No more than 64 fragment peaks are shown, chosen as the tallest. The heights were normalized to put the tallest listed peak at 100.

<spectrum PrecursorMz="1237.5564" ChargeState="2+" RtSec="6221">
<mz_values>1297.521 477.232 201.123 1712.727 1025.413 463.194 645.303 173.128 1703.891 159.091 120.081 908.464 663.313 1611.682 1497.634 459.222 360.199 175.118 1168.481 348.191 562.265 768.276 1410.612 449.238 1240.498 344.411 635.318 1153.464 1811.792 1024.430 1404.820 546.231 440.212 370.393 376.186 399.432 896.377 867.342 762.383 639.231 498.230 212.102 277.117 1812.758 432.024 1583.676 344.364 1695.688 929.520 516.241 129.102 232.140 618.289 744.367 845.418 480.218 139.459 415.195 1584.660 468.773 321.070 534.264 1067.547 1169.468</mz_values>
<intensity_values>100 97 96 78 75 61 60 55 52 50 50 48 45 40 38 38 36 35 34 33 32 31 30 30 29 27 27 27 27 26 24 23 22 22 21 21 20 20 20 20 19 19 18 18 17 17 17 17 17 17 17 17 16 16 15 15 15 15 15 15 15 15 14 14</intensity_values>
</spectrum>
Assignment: TVFEWVTNSLGSQGTVC(+305.07)AGGR, probability 0.90
Elemental formula: C103H160N30O37S2
Calculated monoisotopic mass: 2473.1002 Da
Precursor error: -0.8 ppm
Matched intensity: 69%
Bond coverage: 17 of 20
From protein: Histidine--tRNA ligase (hisS, P60908)
Protein positions: 267-287
Annotation:
* 175.12 = y1
* 232.14 = y2
* 360.20 = y4
* 768.28 = y5
* 867.34 = y6
* 1025.41 = y8
* 1153.46 = y9
* 1240.50 = y10
* 1297.52 = y11
* 1410.61 = y12
* 1497.63 = y13
* 1611.68 = y14
* 1712.73 = y15
* 1811.79 = y16
* 201.12 = b2
* 348.19 = b3
* 477.23 = b4
* 663.31 = b5
* 762.38 = b6
* 1695.69 = y15-NH3
* 459.22 = b4-H2O
* 645.30 = b5-H2O
* 744.37 = b6-H2O
* 845.42 = b7-H2O
* 173.13 = a2
* 449.24 = a4
* 635.32 = a5
* 277.12 = internal-FE
* 376.19 = internal-VFE
* 415.20 = internal-EWV
* 463.19 = internal-FEW
* 516.24 = internal-EWVT
* 562.27 = internal-VFEW
* 120.08 = Imm-F
* 159.09 = Imm-W

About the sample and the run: Sample details: material: cell-free expression reaction (PURE system); time: 16 h at 37 °C; extract: tryptic digest. Digestion: trypsin. The mass spectrometer used for acquisition was Q Exactive.